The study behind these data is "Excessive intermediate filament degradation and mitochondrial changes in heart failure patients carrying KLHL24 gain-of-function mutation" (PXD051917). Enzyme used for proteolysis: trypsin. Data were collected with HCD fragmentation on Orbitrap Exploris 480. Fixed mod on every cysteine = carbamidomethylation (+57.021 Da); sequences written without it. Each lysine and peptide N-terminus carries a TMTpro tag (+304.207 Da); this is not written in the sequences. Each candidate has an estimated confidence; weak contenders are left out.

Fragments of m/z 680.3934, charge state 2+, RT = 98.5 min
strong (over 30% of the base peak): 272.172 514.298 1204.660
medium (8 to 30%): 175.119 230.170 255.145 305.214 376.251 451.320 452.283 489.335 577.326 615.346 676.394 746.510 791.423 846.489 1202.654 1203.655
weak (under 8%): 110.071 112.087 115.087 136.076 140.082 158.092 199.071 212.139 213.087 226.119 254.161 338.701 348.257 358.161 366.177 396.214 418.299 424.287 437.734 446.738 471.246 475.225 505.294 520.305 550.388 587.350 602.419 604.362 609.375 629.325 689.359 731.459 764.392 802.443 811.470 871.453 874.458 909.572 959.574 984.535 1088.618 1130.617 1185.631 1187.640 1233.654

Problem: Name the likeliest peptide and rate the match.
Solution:
#1 AIIEDLEPR | confident

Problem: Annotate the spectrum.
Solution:
y2: 272.172
y4: 514.298
y2-NH3: 255.145
y1: 175.119
b5: 846.489
b1: 376.251
b2: 489.335
cleaved tag: 305.214
y5: 629.325
b3: 602.419
y1-NH3: 158.092
internal IED: 358.161
immonium R-NH3: 112.087
b7: 1088.618
y7: 871.453
a1: 348.257
b6: 959.574
internal IIED: 471.246
b4: 731.459
y2-H2O: 254.161
y8: 984.535

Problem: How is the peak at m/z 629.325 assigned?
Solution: m/z 629.325 is y5: the last 5 residues (DLEPR), charge 1+.

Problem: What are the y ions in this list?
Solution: y1, y2, y4, y5, y7 and y8.

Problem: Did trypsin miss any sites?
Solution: No missed cleavages.

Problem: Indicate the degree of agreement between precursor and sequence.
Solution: m/z calculated: 680.3938. Resulting error: -0.6 ppm.